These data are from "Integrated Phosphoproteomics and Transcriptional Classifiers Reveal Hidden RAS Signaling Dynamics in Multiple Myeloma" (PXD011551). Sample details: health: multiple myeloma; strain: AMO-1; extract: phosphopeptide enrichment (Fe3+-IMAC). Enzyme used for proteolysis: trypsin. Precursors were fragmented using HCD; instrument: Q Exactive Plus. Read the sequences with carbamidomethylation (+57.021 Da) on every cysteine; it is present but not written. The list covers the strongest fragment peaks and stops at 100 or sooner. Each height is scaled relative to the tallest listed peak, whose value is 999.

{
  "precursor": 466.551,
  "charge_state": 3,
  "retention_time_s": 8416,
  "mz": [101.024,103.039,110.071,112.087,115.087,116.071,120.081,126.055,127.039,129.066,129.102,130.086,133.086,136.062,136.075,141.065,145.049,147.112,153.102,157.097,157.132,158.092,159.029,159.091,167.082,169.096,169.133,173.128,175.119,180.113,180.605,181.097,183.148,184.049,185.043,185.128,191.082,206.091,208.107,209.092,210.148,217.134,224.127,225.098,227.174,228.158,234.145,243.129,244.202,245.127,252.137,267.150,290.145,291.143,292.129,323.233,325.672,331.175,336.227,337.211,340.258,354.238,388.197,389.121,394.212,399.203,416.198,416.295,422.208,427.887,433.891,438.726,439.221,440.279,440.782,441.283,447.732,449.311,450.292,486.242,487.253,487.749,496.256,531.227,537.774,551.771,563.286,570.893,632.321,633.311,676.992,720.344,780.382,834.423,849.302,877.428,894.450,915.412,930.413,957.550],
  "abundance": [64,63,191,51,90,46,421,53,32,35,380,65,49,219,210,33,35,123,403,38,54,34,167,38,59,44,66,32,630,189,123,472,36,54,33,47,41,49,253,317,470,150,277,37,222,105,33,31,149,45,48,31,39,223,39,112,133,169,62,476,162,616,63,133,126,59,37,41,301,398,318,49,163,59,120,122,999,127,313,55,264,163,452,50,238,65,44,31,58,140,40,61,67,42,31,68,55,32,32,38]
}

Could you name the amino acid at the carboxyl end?
R (arginine).

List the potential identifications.
QPT(ph)PPFFGRDR
Match probability: 99%

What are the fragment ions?
112.087 = immonium R-17, 120.081 = immonium F, 158.092 = y1-17, 175.119 = y1, 208.107 = b2-18, 209.092 = b2-17, 243.129 = y4-18^2, 252.137 = y4^2, 290.145 = y2, 325.672 = y5^2, 331.175 = y8^3, 389.121 = b3-18, 399.203 = y6^2, 433.891 = precursor-98^3, 438.726 = y7-18^2, 439.221 = y7-17^2, 447.732 = y7^2, 486.242 = y4-17, 487.253 = y8-18^2, 487.749 = y8-17^2, 496.256 = y8^2, 537.774 = y9-98^2, 632.321 = y5-18, 633.311 = y5-17, 720.344 = PFFGRD internal, 780.382 = y6-17, 877.428 = y7-17, 894.450 = y7